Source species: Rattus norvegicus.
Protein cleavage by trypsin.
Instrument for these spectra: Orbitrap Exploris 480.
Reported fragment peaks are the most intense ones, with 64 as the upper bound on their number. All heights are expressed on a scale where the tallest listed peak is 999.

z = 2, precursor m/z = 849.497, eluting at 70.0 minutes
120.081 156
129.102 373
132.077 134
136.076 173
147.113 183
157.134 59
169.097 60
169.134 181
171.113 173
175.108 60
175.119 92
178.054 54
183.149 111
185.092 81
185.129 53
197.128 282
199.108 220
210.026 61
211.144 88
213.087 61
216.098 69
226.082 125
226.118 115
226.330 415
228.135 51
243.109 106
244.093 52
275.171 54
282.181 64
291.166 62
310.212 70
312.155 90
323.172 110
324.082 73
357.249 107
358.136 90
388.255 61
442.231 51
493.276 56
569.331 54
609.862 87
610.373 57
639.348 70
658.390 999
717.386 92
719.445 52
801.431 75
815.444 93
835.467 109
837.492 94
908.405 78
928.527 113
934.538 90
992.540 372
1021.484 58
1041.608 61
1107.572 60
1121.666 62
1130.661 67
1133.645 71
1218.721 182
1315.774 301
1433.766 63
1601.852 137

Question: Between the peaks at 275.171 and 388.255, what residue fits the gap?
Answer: The gap equals 113.084 and corresponds to leucine or isoleucine (L/I), which has a residue mass of 113.084.

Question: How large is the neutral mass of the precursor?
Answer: The value is 1696.979 Da, the product of (m/z − 1.00728) and 2.

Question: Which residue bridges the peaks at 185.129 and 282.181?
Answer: The gap equals 97.052 and corresponds to proline (P), which has a residue mass of 97.053.

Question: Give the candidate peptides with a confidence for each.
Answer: ALPTPPGAPGPQIILQK
ID confidence: secure, 99%

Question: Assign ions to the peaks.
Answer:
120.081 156 unknown
129.102 373 y1-H2O
132.077 134 unknown
136.076 173 unknown
147.113 183 y1
157.134 59 a2
169.097 60 unknown
169.134 181 unknown
171.113 173 unknown
175.108 60 unknown
175.119 92 unknown
178.054 54 unknown
183.149 111 unknown
185.092 81 unknown
185.129 53 b2
197.128 282 unknown
199.108 220 unknown
210.026 61 unknown
211.144 88 unknown
213.087 61 unknown
216.098 69 unknown
226.082 125 unknown
226.118 115 int PGA
226.330 415 unknown
228.135 51 unknown
243.109 106 unknown
244.093 52 unknown
275.171 54 y2
282.181 64 b3
291.166 62 unknown
310.212 70 unknown
312.155 90 unknown
323.172 110 int PPGA
324.082 73 unknown
357.249 107 unknown
358.136 90 unknown
388.255 61 y3
442.231 51 unknown
493.276 56 int PGPQI
569.331 54 unknown
609.862 87 y12^2+
610.373 57 unknown
639.348 70 unknown
658.390 999 y13^2+
717.386 92 unknown
719.445 52 unknown
801.431 75 unknown
815.444 93 unknown
835.467 109 unknown
837.492 94 unknown
908.405 78 unknown
928.527 113 unknown
934.538 90 unknown
992.540 372 unknown
1021.484 58 unknown
1041.608 61 unknown
1107.572 60 unknown
1121.666 62 y11
1130.661 67 unknown
1133.645 71 unknown
1218.721 182 y12
1315.774 301 y13
1433.766 63 unknown
1601.852 137 unknown
Likely interfering peptide: NQDPVIPVPLKGQDPVVPAPTKDPGPTAPDPLK, charge 4, m/z 850.22; its peaks: b2 243.109, y3 357.249, b3 358.136, y5 569.331, y10 992.540, y11 1107.572, y14 1433.766, y16 1601.852